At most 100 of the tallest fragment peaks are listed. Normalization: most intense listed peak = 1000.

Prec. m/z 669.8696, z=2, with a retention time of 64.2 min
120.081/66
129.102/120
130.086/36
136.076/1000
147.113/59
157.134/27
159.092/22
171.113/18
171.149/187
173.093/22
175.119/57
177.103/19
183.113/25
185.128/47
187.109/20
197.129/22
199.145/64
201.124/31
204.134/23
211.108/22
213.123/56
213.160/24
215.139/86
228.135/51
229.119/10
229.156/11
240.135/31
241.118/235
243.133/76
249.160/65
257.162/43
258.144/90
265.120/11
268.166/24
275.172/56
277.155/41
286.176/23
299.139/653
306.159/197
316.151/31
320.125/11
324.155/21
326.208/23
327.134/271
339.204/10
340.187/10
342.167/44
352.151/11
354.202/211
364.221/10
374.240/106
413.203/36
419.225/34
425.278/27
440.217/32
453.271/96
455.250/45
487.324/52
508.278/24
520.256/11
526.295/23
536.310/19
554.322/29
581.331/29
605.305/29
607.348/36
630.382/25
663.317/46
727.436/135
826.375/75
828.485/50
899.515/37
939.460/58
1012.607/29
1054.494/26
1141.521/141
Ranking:
1. YYLATPE[Methyl]IVQK	fairly high
Monoisotopic mass: 1337.7231 Da; Share of listed intensity explained: 70%; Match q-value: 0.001; Source protein: Pyruvate ferredoxin/flavodoxin oxidoreductase family protein (TDE_0665, Q73PY0); Protein positions: 237-247
Ion assignments: 129.10 -> y1-H2O, 130.09 -> y1-NH3, 136.08 -> imm Y, 147.11 -> y1, 157.13 -> int. LA-CO, 173.09 -> int. AT, 185.13 -> int. LA, 213.12 -> int. PE[Methyl]-CO, 213.16 -> int. IV, 228.14 -> int. VQ, 241.12 -> int. PE[Methyl], 249.16 -> int. YL-CO, 257.16 -> y2-H2O, 258.14 -> y2-NH3, 268.17 -> int. LAT-H2O, 275.17 -> y2, 277.16 -> int. YL, 286.18 -> int. LAT, 299.14 -> a2, 324.16 -> int. TPE[Methyl]-H2O, 327.13 -> b2, 342.17 -> int. TPE[Methyl], 354.20 -> int. PE[Methyl]I, 364.22 -> y6++, 374.24 -> y3, 413.20 -> int. ATPE[Methyl], 440.22 -> b3, 453.27 -> int. PE[Methyl]IV, 455.25 -> int. TPE[Methyl]I, 487.32 -> y4, 581.33 -> int. PE[Methyl]IVQ, 630.38 -> y5, 727.44 -> y6, 828.49 -> y7, 899.52 -> y8, 1012.61 -> y9

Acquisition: Sample source (organism): Treponema denticola ATCC 35405. Sample details: strain: ATCC 35405. The enzyme used for digestion was trypsin. Data acquired on Q Exactive.